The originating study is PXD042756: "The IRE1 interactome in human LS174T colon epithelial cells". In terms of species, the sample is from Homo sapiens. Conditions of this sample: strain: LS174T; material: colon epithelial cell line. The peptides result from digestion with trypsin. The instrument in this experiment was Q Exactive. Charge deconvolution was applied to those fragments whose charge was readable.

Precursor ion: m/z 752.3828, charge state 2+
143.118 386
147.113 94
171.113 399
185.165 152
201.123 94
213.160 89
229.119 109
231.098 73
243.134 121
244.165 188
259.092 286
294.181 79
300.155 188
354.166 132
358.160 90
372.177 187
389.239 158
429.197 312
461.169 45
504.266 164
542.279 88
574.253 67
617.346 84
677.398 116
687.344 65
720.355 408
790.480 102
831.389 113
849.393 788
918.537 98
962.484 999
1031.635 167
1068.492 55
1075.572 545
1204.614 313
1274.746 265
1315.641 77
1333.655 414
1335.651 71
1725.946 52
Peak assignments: [(147.11, "y1"), (389.24, "y3"), (504.27, "y4"), (617.35, "y5"), (720.36, "y6"), (962.48, "y8"), (1075.57, "y9"), (1204.61, "y10"), (1333.66, "y11"), (171.11, "b2"), (300.16, "b3"), (429.20, "b4"), (542.28, "b5"), (831.39, "y7-H2O"), (1315.64, "y11-H2O"), (143.12, "a2"), (201.12, "internal-VE-CO"), (229.12, "internal-VE"), (231.10, "internal-EE-CO"), (243.13, "internal-EL"), (259.09, "internal-EE"), (354.17, "internal-EEL-H2O"), (358.16, "internal-VEE"), (372.18, "internal-EEL"), (461.17, "internal-ECLD")]
Likeliest peptide: AVEELLECLDLEK [very high]
Modifications: none
Precursor mass error: -1.8 ppm
Matched intensity: 71%
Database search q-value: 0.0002